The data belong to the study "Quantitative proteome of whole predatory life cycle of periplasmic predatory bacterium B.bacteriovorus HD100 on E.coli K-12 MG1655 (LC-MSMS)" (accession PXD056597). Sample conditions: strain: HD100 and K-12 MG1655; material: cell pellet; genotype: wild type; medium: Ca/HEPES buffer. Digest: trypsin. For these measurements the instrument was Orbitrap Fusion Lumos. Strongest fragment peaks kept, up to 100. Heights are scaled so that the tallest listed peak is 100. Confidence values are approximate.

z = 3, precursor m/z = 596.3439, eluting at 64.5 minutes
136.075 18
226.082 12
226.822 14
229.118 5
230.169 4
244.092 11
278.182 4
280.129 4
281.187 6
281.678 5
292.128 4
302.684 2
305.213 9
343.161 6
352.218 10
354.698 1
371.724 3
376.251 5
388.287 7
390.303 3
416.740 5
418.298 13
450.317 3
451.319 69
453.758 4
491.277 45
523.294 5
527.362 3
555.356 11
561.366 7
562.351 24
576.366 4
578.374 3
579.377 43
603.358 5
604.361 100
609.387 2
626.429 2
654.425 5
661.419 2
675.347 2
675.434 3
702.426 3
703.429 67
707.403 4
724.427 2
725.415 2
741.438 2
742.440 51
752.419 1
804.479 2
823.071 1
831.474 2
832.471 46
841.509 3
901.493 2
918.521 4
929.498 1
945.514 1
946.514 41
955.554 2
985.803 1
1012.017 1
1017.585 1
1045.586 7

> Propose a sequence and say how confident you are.
[TMTpro]-ADIVENVYQK[TMTpro]
Estimated probability: 99%
Other possibilities: none

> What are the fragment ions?
136.08: immonium Y; 226.08: int(EN-H2O); 229.12: int(DI); 244.09: int(EN); 281.68: y2-NH3++; 292.13: int(YQ); 305.21: cleaved tag; 343.16: int(VEN); 371.72: y3++; 376.25: b1; 451.32: y1; 491.28: b2; 561.37: y2-H2O; 562.35: y2-NH3; 576.37: a3; 579.38: y2; 604.36: b3; 675.43: a4; 703.43: b4; 724.43: y3-H2O; 725.42: y3-NH3; 742.44: y3; 804.48: a5; 832.47: b5; 841.51: y4; 918.52: a6; 946.51: b6; 955.55: y5; 1017.59: a7; 1045.59: b7

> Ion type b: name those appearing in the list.
b1, b2, b3, b4, b5, b6 and b7.